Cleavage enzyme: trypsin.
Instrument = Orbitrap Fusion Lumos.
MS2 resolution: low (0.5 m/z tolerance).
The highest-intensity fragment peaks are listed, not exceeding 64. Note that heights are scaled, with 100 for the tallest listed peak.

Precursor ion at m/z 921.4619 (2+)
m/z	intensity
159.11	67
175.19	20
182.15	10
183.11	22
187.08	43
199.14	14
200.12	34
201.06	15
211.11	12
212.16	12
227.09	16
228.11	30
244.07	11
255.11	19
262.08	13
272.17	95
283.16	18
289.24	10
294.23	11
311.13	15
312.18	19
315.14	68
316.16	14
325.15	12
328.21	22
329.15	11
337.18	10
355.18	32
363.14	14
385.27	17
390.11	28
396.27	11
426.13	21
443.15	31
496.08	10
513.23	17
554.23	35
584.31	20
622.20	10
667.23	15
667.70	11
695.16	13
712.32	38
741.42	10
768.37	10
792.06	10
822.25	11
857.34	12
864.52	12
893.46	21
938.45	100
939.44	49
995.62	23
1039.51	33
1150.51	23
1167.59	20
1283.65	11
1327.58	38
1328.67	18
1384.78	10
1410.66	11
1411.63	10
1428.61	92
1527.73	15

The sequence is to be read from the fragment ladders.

Precursor at m/z 921.4619 and 2+, hence neutral mass 1840.909 Da.

y ions, from the C-terminus, starting at water plus a proton (19.018):
y1 175.19: +156.17 = R
y2 272.17: +96.98 = P
y3 385.27: +113.10 = L/I
y4 513.23: +127.96 = K/Q
y5 584.31: +71.08 = A
y6 712.32: +128.01 = K/Q
y8 938.45: +226.13 = a gap that may be E + P, or L/I + L/I (this step gives no order)
y9 1039.51: +101.06 = T
y10 1167.59: +128.08 = K/Q
y11 1327.58: +159.99 = C(+57.02)
y12 1428.61: +101.03 = T
y13 1527.73: +99.12 = V
Intact peptide (MH+) less the final y ion: 314.19 = a gap that may be K/Q + W (this step gives no order)

From the N-terminus, the b series, with one proton (1.007) as its origin:
b? 187.08: +186.07 = a gap that may be W, or A + D, or E + G, or S + V (this step gives no order)
b? 315.14: +128.06 = K/Q

Sequence with mass gaps: [186.07 Da](K/Q)VTC(+57.02)(K/Q)T[226.13 Da](K/Q)A(K/Q)LPR. Each L may be isoleucine.

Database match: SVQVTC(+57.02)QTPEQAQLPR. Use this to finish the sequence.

- SV: calculated 186.100, observed 186.07
- PE: calculated 226.095, observed 226.13
Calculated mass 1840.910 Da; observed 1840.909 Da.

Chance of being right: 99%
Peak annotations: 159.11: a2 | 175.19: y1 | 187.08: b2 | 255.11: y2-NH3 | 272.17: y2 | 315.14: b3 | 385.27: y3 | 396.27: b4-H2O | 513.23: y4 | 584.31: y5 | 712.32: y6 | 938.45: y8 | 939.44: y8 13C | 1039.51: y9 | 1150.51: y10-NH3 | 1167.59: y10 | 1327.58: y11 | 1328.67: y11 13C | 1410.66: y12-H2O | 1428.61: y12 | 1527.73: y13